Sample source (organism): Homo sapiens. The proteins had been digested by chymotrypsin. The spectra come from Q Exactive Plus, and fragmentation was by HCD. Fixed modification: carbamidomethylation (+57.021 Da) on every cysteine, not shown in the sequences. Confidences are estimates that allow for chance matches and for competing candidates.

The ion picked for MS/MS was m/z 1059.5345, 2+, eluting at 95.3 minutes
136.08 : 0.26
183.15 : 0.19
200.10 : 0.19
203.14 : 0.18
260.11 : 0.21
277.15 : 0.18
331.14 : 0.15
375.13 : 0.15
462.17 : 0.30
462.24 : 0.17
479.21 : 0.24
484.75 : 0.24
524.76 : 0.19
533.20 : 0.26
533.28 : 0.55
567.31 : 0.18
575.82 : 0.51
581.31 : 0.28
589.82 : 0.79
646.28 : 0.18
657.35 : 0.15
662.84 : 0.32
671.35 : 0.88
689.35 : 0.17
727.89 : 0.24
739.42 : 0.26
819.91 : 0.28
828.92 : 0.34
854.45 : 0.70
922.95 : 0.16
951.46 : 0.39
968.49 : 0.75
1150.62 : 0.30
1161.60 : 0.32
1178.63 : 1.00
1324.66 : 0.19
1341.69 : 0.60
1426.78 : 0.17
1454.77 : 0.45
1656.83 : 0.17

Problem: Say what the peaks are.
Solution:
m/z 203.14: y2 +AL
m/z 462.24: y5 +MGA
m/z 200.10: b2 +QA
m/z 739.42: b7
m/z 854.45: b8 +D
m/z 968.49: b9 +N
m/z 533.28: b10 2+ +P
m/z 1178.63: b11 +I
m/z 589.82: b11 2+
m/z 1341.69: b12 +Y
m/z 671.35: b12 2+
m/z 1454.77: b13 +L
m/z 727.89: b13 2+
m/z 1656.83: b15 +SD
m/z 828.92: b15 2+
m/z 922.95: b17 2+ +MG
m/z 646.28: y7-H2O
m/z 951.46: b9-NH3
m/z 524.76: b10-NH3 2+
m/z 1161.60: b11-NH3
m/z 581.31: b11-NH3 2+
m/z 1324.66: b12-NH3
m/z 662.84: b12-NH3 2+
m/z 819.91: b15-H2O 2+
m/z 1150.62: a11
m/z 1426.78: a13
m/z 260.11: internal MGA
m/z 277.15: internal IY
m/z 331.14: internal MGAA
m/z 375.13: internal DMGA
m/z 479.21: internal YLSD
m/z 689.35: internal PIYLSD
m/z 136.08: imm(Y)

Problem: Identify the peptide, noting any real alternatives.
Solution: QAGQRVVDNPIYLSDMGAAL, 99%